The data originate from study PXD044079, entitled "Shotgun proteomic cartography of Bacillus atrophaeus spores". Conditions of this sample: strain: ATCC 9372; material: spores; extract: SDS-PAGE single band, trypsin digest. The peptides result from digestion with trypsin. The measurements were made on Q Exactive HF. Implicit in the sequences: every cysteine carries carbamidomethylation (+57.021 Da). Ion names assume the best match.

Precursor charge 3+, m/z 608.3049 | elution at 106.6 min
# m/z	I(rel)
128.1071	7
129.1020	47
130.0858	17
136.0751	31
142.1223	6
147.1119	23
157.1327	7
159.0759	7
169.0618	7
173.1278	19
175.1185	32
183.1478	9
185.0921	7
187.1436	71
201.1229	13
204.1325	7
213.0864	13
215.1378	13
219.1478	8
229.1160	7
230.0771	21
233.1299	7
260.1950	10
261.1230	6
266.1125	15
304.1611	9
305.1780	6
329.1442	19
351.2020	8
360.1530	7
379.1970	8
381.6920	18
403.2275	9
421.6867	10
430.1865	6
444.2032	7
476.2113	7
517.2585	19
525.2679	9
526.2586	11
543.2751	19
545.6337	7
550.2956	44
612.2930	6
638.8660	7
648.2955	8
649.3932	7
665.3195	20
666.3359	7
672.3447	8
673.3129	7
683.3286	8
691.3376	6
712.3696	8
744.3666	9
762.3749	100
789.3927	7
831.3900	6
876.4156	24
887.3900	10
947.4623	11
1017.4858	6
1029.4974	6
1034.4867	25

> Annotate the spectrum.
762.3749 y6 | 187.1436 a2 | 550.2956 y4 | 175.1185 y1 | 1034.4867 y9 | 876.4156 y7 | 230.0771 int DN | 665.3195 y5 | 543.2751 b5 | 329.1442 int DNV | 381.6920 y6++ | 201.1229 int ID-CO | 215.1378 b2 | 213.0864 int PD | 947.4623 y8 | 744.3666 y6-H2O | 304.1611 y2 | 403.2275 y3 | 525.2679 b5-H2O | 648.2955 y5-NH3 | 673.3129 b6-NH3 | 185.0921 int PD-CO | 229.1160 int ID | 444.2032 b4 | 476.2113 int DNVF | 360.1530 int PDF | 159.0759 int SA

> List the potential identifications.
1. TIDNVFVSANPDFVER: 0.99

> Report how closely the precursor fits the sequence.
The calculated m/z is 608.3039, so the error is +1.7 ppm.